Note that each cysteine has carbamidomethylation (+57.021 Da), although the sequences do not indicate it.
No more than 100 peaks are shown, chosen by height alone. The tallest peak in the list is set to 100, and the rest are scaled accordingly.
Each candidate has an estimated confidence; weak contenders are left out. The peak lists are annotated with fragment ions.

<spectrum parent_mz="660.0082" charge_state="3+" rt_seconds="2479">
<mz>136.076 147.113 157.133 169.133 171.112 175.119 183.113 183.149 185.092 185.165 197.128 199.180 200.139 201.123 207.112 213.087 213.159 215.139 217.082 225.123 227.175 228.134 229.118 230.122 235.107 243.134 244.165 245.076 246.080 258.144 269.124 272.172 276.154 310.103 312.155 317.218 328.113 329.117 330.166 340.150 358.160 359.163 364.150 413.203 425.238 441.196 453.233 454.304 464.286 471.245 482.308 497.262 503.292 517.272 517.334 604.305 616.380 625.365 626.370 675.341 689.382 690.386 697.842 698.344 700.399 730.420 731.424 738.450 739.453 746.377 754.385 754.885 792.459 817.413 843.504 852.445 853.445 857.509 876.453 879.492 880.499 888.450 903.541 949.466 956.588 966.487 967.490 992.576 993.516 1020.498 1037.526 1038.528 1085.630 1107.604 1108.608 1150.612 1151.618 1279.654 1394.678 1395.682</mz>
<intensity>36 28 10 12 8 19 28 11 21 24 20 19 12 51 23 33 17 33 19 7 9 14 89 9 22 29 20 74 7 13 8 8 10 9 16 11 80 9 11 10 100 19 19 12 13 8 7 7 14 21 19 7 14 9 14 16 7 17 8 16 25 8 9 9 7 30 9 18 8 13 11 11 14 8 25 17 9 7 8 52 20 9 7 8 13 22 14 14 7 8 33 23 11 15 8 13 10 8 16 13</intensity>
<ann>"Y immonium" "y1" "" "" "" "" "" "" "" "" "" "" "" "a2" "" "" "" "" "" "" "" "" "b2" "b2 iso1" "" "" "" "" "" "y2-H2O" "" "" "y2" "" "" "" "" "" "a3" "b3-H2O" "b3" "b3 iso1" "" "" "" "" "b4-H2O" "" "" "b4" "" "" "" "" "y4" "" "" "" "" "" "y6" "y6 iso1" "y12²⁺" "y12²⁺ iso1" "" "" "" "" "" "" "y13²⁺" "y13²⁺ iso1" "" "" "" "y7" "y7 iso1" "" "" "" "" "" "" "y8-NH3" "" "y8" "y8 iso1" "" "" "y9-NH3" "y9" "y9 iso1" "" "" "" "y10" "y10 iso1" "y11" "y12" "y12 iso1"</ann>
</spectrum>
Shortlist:
1. LDELIDELANYGDKIEK | confident
Modifications: none; Calculated mass: 1976.9943 Da; Bond coverage: 13 of 16; Protein's organism: Acetivibrio thermocellus; Neutral mass: 1977.003 Da

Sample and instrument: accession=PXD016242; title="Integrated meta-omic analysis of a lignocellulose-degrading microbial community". The sample: organism: SEM1b microbial consortium (Ruminiclostridium thermocellum, Coprothermobacter proteolyticus, Methanothermobacter thermautotrophicus and others); material: cells from culture; medium: spruce cellulose medium; time: 13 h. The digesting enzyme was trypsin. The peptide ions were fragmented by HCD; the mass spectrometer was Q Exactive.